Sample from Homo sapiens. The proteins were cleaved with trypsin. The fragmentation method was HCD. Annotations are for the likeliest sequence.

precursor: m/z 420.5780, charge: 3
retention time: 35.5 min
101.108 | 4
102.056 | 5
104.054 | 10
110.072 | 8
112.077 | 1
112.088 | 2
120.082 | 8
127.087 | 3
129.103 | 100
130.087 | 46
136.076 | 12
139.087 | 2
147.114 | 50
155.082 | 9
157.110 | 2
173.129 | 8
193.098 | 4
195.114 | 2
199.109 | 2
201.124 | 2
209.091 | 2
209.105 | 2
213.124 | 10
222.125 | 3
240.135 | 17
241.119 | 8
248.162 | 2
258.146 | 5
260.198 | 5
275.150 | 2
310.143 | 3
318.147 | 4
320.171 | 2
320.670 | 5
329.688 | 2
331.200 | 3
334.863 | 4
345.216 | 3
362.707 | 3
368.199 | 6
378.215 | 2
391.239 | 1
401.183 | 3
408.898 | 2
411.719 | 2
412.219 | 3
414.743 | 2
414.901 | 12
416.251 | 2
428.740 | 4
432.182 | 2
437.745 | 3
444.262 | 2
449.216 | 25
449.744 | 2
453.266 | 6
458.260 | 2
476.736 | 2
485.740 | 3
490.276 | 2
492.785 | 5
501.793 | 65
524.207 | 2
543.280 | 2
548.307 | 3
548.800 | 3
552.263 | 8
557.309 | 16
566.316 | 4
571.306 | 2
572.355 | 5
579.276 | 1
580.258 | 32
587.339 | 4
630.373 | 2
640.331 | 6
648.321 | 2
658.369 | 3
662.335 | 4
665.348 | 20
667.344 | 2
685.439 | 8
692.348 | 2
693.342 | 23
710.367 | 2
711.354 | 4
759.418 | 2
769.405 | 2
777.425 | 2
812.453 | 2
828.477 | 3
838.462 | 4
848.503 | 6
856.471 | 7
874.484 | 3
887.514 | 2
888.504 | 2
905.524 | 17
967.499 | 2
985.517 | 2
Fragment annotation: 147.114 y1 +K; 248.162 y2 +T; 345.216 y3 +P; 416.251 y4 +A; 572.355 y5 +R; 685.439 y6 +I; 848.503 y7 +Y; 905.524 y8 +G; 453.266 y8++; 501.793 y9++ +P; 334.863 y9+++; 566.316 y10++ +E; 258.146 b2 +KE; 412.219 b4 +PG; 458.260 b8++; 557.309 b10++ +PT; 129.103 y1-H2O; 130.087 y1-NH3; 887.514 y8-H2O; 888.504 y8-NH3; 444.262 y8-H2O++; 492.785 y9-H2O++; 240.135 b2-H2O; 241.119 b2-NH3; 449.744 b8-NH3++; 548.307 b10-H2O++; 548.800 b10-NH3++; 101.108 a1; 414.901 precursor-NH3+++; 127.087 PG-CO internal; 155.082 PG internal; 199.109 PT internal; 318.147 PGY internal; 658.369 PGYIRA internal; 102.056 Imm-E; 112.088 Imm-R-NH3; 136.076 Imm-Y
Possible peptides: {"KEPGYIRAPTK": "99%"}
Mass error: +7.0 ppm
Explained intensity: 60%
Cleavages seen: 10 of 10
Taxon: Homo sapiens
Observed mass: 1258.712 Da
Order not shown by the fragments: none